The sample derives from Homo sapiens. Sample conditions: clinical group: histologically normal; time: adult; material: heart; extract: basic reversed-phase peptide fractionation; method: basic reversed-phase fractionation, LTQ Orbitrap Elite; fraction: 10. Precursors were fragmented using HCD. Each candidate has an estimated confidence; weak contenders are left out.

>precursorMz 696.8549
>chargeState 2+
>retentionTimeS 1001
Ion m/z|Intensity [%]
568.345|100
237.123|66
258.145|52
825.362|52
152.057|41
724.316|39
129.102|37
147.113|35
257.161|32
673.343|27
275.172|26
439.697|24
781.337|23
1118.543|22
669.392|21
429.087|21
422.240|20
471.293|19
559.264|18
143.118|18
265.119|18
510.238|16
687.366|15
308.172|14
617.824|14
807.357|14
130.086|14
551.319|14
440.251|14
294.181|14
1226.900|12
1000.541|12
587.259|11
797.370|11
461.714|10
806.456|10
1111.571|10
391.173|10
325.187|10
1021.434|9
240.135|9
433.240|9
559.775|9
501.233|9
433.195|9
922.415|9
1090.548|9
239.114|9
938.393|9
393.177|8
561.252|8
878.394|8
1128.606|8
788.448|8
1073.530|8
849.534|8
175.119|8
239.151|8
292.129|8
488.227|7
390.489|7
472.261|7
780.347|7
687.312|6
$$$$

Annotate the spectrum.
147.113 = y1 +K | 275.172 = y2 +Q | 471.293 = y4 +PV | 568.345 = y5 +P | 669.392 = y6 +T | 806.456 = y7 +H | 472.261 = y8^2+ +H | 1000.541 = y9 +G | 1128.606 = y10 +Q | 265.119 = b2 +TY | 393.177 = b3 +Q | 587.259 = b5 +GH | 724.316 = b6 +H | 825.362 = b7 +T | 922.415 = b8 +P | 461.714 = b8^2+ | 510.238 = b9^2+ +P | 1118.543 = b10 +V | 559.775 = b10^2+ | 129.102 = y1-H2O | 130.086 = y1-NH3 | 257.161 = y2-H2O | 258.145 = y2-NH3 | 551.319 = y5-NH3 | 788.448 = y7-H2O | 1111.571 = y10-NH3 | 807.357 = b7-H2O | 501.233 = b9-H2O^2+ | 237.123 = a2 | 559.264 = a5 | 797.370 = a7 | 1090.548 = a10 | 239.114 = HT internal | 292.129 = YQ internal | 294.181 = PPV internal | 325.187 = PVQ internal | 422.240 = PPVQ internal | 433.195 = GHHT internal

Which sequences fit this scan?
TYQGHHTPPVQK
How sure: 99%

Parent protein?
Cytochrome c oxidase subunit 3 (MT-CO3, P00414), residues 66 to 77.